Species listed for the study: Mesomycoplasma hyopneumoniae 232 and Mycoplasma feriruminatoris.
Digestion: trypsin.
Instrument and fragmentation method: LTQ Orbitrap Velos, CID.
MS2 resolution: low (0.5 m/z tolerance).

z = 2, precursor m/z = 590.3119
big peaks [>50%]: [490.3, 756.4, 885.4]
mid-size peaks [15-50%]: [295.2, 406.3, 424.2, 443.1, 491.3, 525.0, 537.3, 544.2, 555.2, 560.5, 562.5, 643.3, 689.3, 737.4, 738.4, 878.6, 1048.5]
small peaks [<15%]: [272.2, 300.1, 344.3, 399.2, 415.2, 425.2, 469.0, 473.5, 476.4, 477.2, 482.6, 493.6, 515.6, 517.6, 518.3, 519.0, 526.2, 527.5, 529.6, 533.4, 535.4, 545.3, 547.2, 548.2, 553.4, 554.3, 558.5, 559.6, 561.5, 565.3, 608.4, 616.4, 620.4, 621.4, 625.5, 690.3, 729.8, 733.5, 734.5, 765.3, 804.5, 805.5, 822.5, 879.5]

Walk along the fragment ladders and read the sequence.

Precursor m/z 590.3119 at 2+ works out to 1178.609 Da neutral mass.

The y-ion series, read from the C-terminus, with a start of 19.018 (water plus a proton):
y2 295.2: +276.2 = maybe E + F, or E + M(+15.99), or L/I + Y; order not shown
y3 424.2: +129.0 = E
y4 537.3: +113.1 = L/I
y5 608.4: +71.1 = A
y6 737.4: +129.0 = E
Gap between the last y ion and the whole peptide (MH+): 442.2 = an unresolved gap

b ladder as read from the N-terminus, with a proton (1.007) as the base:
b? 344.3: +343.3 = an unresolved gap
b? 443.1: +98.8 = V
b? 643.3: +200.2 = maybe A + E, or L/I + S, or T + V; order not shown
b? 756.4: +113.1 = L/I
b? 885.4: +129.0 = E
b? 1048.5: +163.1 = Y
End of the b ladder to MH+ - H2O: 113.1 = L/I

Together the steps give (343.3 Da)VEALEYL, with each open stretch written as its mass. L is written for L/I.

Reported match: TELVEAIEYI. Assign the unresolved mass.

343.3: TEL, 343.174 by calculation
Its calculated mass is 1178.607 Da, and the precursor gives 1178.609.

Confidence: secure
Peak labels: 295.2 = y2, 344.3 = b3, 415.2 = a4, 424.2 = y3, 443.1 = b4, 537.3 = y4, 554.3 = b5-H2O, 608.4 = y5, 643.3 = b6, 737.4 = y6, 756.4 = b7, 885.4 = b8, 1048.5 = b9